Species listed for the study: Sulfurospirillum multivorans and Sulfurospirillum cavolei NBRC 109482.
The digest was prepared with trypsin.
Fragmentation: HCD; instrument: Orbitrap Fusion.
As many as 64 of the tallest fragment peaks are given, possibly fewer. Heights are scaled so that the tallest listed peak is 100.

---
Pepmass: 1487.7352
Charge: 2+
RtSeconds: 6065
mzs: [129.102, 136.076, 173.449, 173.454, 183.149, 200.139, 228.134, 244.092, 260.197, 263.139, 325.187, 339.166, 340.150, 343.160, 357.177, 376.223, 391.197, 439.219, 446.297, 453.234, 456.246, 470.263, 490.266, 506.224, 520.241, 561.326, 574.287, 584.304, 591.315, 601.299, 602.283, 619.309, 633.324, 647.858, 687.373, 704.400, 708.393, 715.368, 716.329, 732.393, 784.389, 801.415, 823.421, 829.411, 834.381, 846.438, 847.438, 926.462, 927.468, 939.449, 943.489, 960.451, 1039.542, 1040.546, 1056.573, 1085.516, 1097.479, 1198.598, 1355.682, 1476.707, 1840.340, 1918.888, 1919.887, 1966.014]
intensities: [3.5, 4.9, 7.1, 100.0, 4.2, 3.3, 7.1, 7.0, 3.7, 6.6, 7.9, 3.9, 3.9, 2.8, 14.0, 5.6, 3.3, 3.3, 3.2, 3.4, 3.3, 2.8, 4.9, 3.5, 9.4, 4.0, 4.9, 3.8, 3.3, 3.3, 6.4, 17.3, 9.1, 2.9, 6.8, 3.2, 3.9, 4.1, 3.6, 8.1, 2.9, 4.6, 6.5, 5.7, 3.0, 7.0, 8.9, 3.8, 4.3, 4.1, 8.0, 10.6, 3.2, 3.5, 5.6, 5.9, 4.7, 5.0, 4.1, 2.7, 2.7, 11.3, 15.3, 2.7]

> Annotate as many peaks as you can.
- y2, 260.20
- y4, 446.30
- y5, 561.33
- y6, 708.39
- y7, 823.42
- y9, 1085.52
- y10, 1198.60
- y17, 1918.89
- b2, 263.14
- b3, 376.22
- b4, 490.27
- b5, 619.31
- b6, 732.39
- b7, 846.44
- b8, 943.49
- b9, 1056.57
- y1-H2O, 129.10
- b5-H2O, 601.30
- b5-NH3, 602.28
- b6-NH3, 715.37
- b7-NH3, 829.41
- b8-NH3, 926.46
- b9-NH3, 1039.54
- a5, 591.32
- a6, 704.40
- int INP, 325.19
- int LNE-H2O, 339.17
- int LNE, 357.18
- int YLN, 391.20
- int LNEI, 470.26
- int YLNE, 520.24
- Imm-Y, 136.08
- b8-NH3+i, 927.47
- b9-NH3+i, 1040.55
- y17+i, 1919.89

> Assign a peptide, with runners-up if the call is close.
{"VYLNEINPIPGSMANYLFDDFDSVIK": 0.99}